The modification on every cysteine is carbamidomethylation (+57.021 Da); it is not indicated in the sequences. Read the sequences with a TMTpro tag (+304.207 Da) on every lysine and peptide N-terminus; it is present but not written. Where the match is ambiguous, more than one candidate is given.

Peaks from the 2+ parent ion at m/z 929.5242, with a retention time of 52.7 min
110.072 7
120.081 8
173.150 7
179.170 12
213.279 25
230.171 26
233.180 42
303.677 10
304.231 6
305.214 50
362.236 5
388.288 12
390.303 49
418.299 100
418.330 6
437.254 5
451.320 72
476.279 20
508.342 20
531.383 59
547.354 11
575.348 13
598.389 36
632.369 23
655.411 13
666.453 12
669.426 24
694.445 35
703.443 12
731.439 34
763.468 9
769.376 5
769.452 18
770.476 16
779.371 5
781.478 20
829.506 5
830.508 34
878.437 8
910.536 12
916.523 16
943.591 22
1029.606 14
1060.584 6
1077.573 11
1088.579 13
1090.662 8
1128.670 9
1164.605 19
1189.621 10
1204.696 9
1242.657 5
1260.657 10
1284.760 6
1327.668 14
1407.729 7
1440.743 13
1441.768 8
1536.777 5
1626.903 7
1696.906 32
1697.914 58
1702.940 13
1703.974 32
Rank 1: ILYSFCTAFK, secure, 99%
PTMs: only the fixed ones; Elemental formula: C76[13C]14H138N14[15N]4O21S; Precursor mass error: -0.9 ppm; Intensity explained: 50%; Cleavages seen: 8 of 9; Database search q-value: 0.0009; Protein: Rab GTPase-activating protein 1-like (RABGAP1L, Q5R372); Residues: 243-252; Organism: Homo sapiens; Order not shown by the fragments: F5-C6
Annotation:
451.320	y1
598.389	y2
669.426	y3
770.476	y4
1077.573	y6
1164.605	y7
1327.668	y8
1440.743	y9
418.299	b1
531.383	b2
694.445	b3
781.478	b4
1088.579	b6
1189.621	b7
1260.657	b8
1407.729	b9
763.468	b4-H2O
910.536	b5-H2O
1242.657	b8-H2O
390.303	a1
666.453	a3
1060.584	a6
120.081	F immonium
305.214	intact tag
Likely also present: GNVGVVLFNFGK, 2+, precursor 930.06. Ions: b2 476.279, y2 508.342, b3 575.348, b4 632.369, y3 655.411, b5 731.439, y4 769.452, b6 830.508, y5 916.523, b7 943.591, y6 1029.606, b8 1090.662, y7 1128.670, b9 1204.696, y9 1284.760

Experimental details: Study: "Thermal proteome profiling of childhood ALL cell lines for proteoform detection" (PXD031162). The material is from Homo sapiens. Conditions of this sample: material: cells; health: childhood B cell precursor acute lymphoblastic leukemia; extract: soluble protein after heat treatment; fraction: 56. Enzyme used for proteolysis: trypsin. MS2 spectra: HCD, acquired on Q Exactive HF.